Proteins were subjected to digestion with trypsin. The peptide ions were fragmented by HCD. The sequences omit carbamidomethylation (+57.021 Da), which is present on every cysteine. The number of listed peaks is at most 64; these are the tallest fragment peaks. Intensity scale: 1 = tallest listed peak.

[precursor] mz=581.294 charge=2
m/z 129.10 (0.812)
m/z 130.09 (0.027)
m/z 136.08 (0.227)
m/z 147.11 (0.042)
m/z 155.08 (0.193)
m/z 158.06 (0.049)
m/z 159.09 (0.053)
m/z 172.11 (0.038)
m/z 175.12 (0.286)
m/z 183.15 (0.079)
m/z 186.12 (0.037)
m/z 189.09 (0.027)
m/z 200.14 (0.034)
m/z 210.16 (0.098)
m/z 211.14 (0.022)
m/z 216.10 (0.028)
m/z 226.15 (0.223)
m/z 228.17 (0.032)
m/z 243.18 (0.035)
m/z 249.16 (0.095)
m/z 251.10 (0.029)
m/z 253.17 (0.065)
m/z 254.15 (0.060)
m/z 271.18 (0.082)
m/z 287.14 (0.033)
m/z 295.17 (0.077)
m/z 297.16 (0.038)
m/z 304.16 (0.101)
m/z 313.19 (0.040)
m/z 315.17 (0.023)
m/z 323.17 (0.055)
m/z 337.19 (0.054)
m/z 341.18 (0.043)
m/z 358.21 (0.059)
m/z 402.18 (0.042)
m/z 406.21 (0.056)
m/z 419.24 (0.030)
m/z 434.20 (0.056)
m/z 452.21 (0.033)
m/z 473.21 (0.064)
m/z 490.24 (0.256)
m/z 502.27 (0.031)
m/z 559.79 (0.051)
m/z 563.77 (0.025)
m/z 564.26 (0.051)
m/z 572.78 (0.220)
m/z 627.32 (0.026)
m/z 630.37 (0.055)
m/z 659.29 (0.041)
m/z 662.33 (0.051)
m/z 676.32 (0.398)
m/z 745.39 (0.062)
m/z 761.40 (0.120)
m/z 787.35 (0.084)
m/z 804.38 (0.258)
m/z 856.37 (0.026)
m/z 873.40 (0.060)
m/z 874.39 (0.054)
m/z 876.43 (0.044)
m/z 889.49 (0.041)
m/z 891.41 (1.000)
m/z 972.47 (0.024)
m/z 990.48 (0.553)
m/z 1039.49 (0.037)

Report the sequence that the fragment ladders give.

With a charge of 2+, the precursor at m/z 581.294 amounts to 1160.573 Da as a neutral molecule.

The y ladder begins at 19.018 (water plus a proton) and is read from the C-terminus:
y1 175.12: +156.10 = R
y2 304.16: +129.04 = E
y3 490.24: +186.08 = W
y4 676.32: +186.08 = W
y5 804.38: +128.06 = Q
y6 891.41: +87.03 = S
y7 990.48: +99.07 = V
Intact peptide (MH+) less the final y ion: 171.10 = K with the terminal +43.01

b series from the N-terminal end, starting value H+ (1.007):
b1 172.11: +171.10 = K with the terminal +43.01
b2 271.18: +99.07 = V
b3 358.21: +87.03 = S

Match = [+43.0058]-KVSQWWER, mass (calc.) = 1160.573 Da.

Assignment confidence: 99%
Fragment ions:
159.09	immonium W
172.11	b1
175.12	y1
216.10	internal SQ
243.18	a2
253.17	b2-18
254.15	b2-17
271.18	b2
287.14	y2-17
297.16	internal VSQ-18
304.16	y2
315.17	internal VSQ
341.18	b3-17
358.21	b3
402.18	internal SQW
473.21	y3-17
490.24	y3
572.78	parent-17(2+)
659.29	y4-17
676.32	y4
787.35	y5-17
804.38	y5
873.40	y6-18
874.39	y6-17
891.41	y6
972.47	y7-18
990.48	y7